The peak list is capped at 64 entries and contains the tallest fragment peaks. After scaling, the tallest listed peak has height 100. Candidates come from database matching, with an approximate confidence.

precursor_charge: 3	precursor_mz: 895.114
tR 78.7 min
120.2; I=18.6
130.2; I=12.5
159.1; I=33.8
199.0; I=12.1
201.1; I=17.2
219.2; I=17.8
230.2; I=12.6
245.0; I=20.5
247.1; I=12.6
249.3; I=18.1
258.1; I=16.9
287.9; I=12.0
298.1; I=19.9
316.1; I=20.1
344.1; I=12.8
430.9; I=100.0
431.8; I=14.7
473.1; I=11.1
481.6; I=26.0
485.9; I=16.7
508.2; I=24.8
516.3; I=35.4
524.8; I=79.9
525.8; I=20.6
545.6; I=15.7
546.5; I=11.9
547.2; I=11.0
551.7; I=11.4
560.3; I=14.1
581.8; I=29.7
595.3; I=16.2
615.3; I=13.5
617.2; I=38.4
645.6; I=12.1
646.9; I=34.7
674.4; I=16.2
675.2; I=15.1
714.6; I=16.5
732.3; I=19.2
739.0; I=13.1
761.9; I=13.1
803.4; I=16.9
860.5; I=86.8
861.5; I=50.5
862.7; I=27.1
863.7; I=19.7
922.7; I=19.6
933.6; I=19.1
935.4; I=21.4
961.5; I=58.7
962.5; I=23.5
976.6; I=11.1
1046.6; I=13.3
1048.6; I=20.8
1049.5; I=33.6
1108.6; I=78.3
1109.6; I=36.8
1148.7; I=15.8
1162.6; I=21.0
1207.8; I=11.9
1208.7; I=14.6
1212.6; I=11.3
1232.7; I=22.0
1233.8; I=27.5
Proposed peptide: WAIHPSQIDLAN[Deamidated]EVFTPSEAEVTK, probability 0.35 / WAIHPSQ[Deamidated]IDLANEVFTPSEAEVTK, probability 0.25
Localization is not certain.
Neutral mass: 2682.320 Da
Peak assignments (best match):
| m/z | ion |
|---|---|
| 120.2 | F immonium |
| 159.1 | W immonium |
| 230.2 | y(2)-H2O or a(2) |
| 258.1 | b(2) |
| 430.9 | y(8)^2 |
| 508.2 | b(4) |
| 524.8 | b(9)^2 |
| 617.2 | b(11)^2 |
| 674.4 | b(12)^2 or b(6)-H2O |
| 739.0 | b(13)^2 |
| 761.9 | y(14)^2 |
| 860.5 | y(8) |
| 861.5 | y(8) 13C |
| 933.6 | b(8) |
| 961.5 | y(9) |
| 962.5 | y(9) 13C |
| 1048.6 | b(9) |
| 1108.6 | y(10) |
| 1109.6 | y(10) 13C |
| 1207.8 | y(11) |
| 1232.7 | b(11) |

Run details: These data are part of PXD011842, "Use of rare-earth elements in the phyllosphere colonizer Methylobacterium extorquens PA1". This one is from Methylorubrum extorquens PA1. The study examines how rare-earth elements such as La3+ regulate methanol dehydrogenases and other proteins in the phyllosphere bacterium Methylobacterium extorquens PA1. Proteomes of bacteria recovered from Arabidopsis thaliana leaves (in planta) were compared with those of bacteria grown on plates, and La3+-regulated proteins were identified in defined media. Recorded for this sample: strain: PA1; material: bacterial cells. Peptides were produced with trypsin as the protease. The measurements used Orbitrap Fusion as the mass spectrometer and HCD for fragmentation. Fragments were measured at unit resolution, so match them within 0.5 m/z.